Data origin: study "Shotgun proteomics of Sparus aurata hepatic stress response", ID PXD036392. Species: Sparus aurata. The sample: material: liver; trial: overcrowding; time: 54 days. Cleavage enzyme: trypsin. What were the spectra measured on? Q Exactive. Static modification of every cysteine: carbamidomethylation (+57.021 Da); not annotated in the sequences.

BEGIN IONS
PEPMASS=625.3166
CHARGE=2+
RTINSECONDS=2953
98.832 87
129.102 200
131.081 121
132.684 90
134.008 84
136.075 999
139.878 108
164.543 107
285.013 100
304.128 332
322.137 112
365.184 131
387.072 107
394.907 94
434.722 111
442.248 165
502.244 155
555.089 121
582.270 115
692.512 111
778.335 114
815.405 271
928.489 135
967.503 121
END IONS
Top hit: GTYLALEHMSK
Estimated confidence: probable
Also possible: none in contention
Modifications: none | Elemental formula: C55H88N14O17S | Calculated monoisotopic mass: 1248.6173 Da | Mass error: +1.1 ppm | Source protein: 15-hydroxyprostaglandin dehydrogenase [NAD(+)] (hpgd, A0A671U0X7) | Residues the ladder does not order: G1-Y3, A5-E7, M9-K11
Identified fragments: 365.184 is y3, 502.244 is y4, 815.405 is y7, 928.489 is y8, 322.137 is b3, 129.102 is y1-18, 304.128 is b3-18, 131.081 is a2, 136.075 is Imm-Y